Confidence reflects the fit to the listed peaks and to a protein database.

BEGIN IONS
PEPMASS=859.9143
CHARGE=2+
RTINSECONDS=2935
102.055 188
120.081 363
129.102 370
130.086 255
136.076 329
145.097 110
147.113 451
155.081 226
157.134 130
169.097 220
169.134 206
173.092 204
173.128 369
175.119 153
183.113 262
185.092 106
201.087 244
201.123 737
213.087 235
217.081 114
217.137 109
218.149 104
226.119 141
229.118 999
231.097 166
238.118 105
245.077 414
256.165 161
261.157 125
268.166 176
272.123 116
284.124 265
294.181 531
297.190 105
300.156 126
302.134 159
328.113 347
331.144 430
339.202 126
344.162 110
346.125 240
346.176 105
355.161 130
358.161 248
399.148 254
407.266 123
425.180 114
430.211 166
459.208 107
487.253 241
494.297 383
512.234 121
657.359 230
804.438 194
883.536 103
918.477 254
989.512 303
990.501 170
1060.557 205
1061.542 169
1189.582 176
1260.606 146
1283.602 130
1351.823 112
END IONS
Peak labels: y1 +K = 147.113, y2 +F = 294.181, y3 +I = 407.266, y4 +S = 494.297, y5 +Y = 657.359, y6 +F = 804.438, y7 +N = 918.477, y8 +A = 989.512, y9 +A = 1060.557, y10 +E = 1189.582, b2 +LD = 229.118, b3 +E = 358.161, b4 +T = 459.208, y1-18 = 129.102, y1-17 = 130.086, b5-18 = 512.234, a2 = 201.123, internal-TA-28 = 145.097, internal-TA-18 = 155.081, internal-TA = 173.092, internal-AE = 201.087, internal-ET-18 = 213.087, internal-DE-28 = 217.081, internal-ET = 231.097, internal-DE = 245.077, internal-IF = 261.157, internal-AEA = 272.123, internal-ETA-18 = 284.124, internal-ETA = 302.134, internal-DET-18 = 328.113, internal-DET = 346.125, internal-NFY = 425.180, immonium E = 102.055, immonium F = 120.081, immonium Y = 136.076
Possible identities:
  LDETAEAANFYSIFK	99%
Elemental formula: C79H115N17O26; Calculated monoisotopic mass: 1717.8199 Da; Mass error: -3.4 ppm; Share of listed intensity explained: 66%; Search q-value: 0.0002; From protein: Ependymin (EPD, B9ELZ0); Location: 197-211; Protein's organism: Salmo salar; Observed mass: 1717.814 Da; Residues whose order the peaks leave open: L1-D2

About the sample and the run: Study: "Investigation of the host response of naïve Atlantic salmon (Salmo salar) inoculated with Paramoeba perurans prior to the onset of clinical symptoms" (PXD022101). The material is from Salmo salar. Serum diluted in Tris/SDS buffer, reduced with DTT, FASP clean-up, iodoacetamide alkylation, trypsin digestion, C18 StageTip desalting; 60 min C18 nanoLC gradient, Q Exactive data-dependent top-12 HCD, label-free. Recorded for this sample: material: blood serum. Digestion protease: trypsin. Fragmentation was carried out by HCD, with Q Exactive as the instrument.